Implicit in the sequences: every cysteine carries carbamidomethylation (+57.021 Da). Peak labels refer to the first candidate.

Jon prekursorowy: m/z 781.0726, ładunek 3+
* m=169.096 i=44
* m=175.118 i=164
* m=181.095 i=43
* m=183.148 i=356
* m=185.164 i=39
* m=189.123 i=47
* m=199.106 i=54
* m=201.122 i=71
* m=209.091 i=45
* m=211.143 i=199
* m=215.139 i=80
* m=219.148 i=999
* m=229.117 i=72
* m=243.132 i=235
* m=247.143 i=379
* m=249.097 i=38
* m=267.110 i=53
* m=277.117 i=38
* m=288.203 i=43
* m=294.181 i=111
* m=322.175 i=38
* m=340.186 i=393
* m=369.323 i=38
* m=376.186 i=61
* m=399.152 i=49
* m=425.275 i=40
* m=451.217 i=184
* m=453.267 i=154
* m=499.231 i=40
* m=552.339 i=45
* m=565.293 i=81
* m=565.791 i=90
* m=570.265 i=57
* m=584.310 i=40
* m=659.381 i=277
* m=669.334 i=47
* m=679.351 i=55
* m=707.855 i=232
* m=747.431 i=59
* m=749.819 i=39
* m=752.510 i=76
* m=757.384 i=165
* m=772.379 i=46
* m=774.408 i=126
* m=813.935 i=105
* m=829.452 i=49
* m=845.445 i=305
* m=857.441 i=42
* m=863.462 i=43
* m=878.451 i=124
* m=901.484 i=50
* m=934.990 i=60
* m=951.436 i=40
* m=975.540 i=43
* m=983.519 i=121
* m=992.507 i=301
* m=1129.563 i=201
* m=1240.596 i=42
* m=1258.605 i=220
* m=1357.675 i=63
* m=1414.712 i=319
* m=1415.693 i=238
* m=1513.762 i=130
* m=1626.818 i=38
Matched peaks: 219.148 a2, 340.186 int. EPI, 247.143 b2, 183.148 int. PI-CO, 1414.712 y13, 845.445 y8, 992.507 y9, 659.381 y6, 243.132 int. IE, 707.855 y13 2+, 1258.605 y11, 1129.563 y10, 211.143 int. PI, 757.384 y14 2+, 175.118 y1, 453.267 int. PIEI, 1513.762 y14, 774.408 y7, 878.451 y16 2+, 983.519 y18 2+, 813.935 y15 2+, 565.791 y10 2+ iso1, 565.293 y10 2+, 215.139 int. IE-CO, 229.117 int. VE, 201.122 int. VE-CO, 1357.675 y12, 376.186 b3, 934.990 y17 2+, 679.351 y12 2+, 267.110 int. EH, 552.339 int. PIEIV, 288.203 y2, 1240.596 y11-H2O, 322.175 int. EPI-H2O, 249.097 int. EH-H2O
Candidate: FVEPIEIVGVEHFADSAVNIR
Match probability: 99%
PTMs: none | Formula: C107H165N27O32 | Calculated mass: 2340.2114 Da | Mass error: -6.6 ppm | Matched intensity: 79% | Backbone bonds with an ion: 16 of 20 | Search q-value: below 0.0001 | Source protein: Putative Small-conductance mechanosensitive ion channel (NITMOv2_3885, A0A0K2GI23) | Species: Nitrospira moscoviensis | Order not fixed by the main ion series: F1-V2, S16-N19

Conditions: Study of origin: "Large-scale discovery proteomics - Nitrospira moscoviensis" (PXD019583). Sample source (organism): Nitrospira moscoviensis. Recorded for this sample: run type: fraction series; strain: M-1; genome: NZ_CP011801.1; material: cells; medium: NOB mineral salts medium with nitrite; setting: membrane bioreactor, steady state; extract: soluble protein fraction, high pH reversed-phase fractionated; fraction: high pH fraction 6. Digestion: trypsin. Acquired on Q Exactive.